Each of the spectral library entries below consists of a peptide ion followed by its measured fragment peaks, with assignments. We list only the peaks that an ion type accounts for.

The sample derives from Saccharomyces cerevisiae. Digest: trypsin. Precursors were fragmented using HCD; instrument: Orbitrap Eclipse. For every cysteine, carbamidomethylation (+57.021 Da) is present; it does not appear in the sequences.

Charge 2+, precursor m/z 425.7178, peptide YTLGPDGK
186.12,8 <y2-H2O>|204.13,40 <y2>|237.12,77 <y5++>|247.11,23 <b2-H2O>|265.12,34 <b2>|
270.11,12 <int GPD>|327.13,10 <int GPDG>|383.19,6 <int LGPD>|398.20,9 <y4-H2O>|416.21,48 <y4>|
455.22,17 <y5-H2O>|473.23,99 <y5>|586.32,100 <y6>|687.37,44 <y7>
Confidence: 99%

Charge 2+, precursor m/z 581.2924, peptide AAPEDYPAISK
234.14,10 <y2>|342.13,5 <int PED>|510.25,100 <y9++>|515.32,16 <y5>|678.38,10 <y6>|
793.41,28 <y7>|922.45,22 <y8>|1019.51,15 <y9>
Confidence: 99%

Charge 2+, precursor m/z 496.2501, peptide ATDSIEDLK
155.08,7 <b2-H2O>|173.09,16 <b2>|189.09,4 <int TD-CO>|199.07,5 <int TD-H2O>|201.12,15 <int SI>|
217.08,6 <int TD>|229.12,5 <int DL>|260.20,27 <y2>|270.11,10 <b3-H2O>|298.14,4 <int DSI-H2O>|
316.15,6 <int DSI>|357.14,5 <b4-H2O>|358.16,4 <int IED>|375.22,12 <y3>|451.73,4 <y8-H2O++>|
460.73,4 <y8++>|504.26,22 <y4>|617.35,17 <y5>|704.38,45 <y6>|801.39,8 <y7-H2O>|
819.41,100 <y7>|920.46,12 <y8>
Confidence: 99%

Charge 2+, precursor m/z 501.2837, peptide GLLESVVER
171.11,17 <b2>|175.12,10 <y1>|215.14,10 <int LE-CO>|243.13,19 <int LE>|284.20,14 <b3>|
304.16,6 <y2>|403.23,18 <y3>|589.33,94 <y5>|700.36,14 <y6-H2O>|718.37,100 <y6>|
831.46,50 <y7>
Confidence: 99%